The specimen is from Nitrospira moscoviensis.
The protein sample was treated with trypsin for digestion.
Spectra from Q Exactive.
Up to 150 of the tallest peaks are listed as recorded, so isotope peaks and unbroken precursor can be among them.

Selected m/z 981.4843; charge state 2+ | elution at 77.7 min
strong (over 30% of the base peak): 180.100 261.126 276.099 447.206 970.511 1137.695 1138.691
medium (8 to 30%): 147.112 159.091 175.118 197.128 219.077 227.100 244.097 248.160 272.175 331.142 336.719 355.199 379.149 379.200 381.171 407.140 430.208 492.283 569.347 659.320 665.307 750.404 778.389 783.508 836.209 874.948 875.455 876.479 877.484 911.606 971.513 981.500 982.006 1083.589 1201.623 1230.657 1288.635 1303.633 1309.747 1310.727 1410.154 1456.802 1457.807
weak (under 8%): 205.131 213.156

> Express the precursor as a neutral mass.
1960.954 Da, where the mass equals 2 times (m/z − 1.00728).

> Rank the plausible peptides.
* LM[+15.9949]WLNSPNNPTSVIMTK 0.90

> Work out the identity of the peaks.
147.112 y1, 159.091 imm(W), 197.128 b2-CH4SO, 248.160 y2, 261.126 b2, 379.200 y3, 447.206 b3, 492.283 y4, 876.479 y8, 877.484 y8 iso1, 1201.623 y11, 1288.635 y12

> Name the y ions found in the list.
y1, y2, y3, y4, y8, y11 and y12.

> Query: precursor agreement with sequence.
m/z (calc) = 981.4948; error = -10.7 ppm.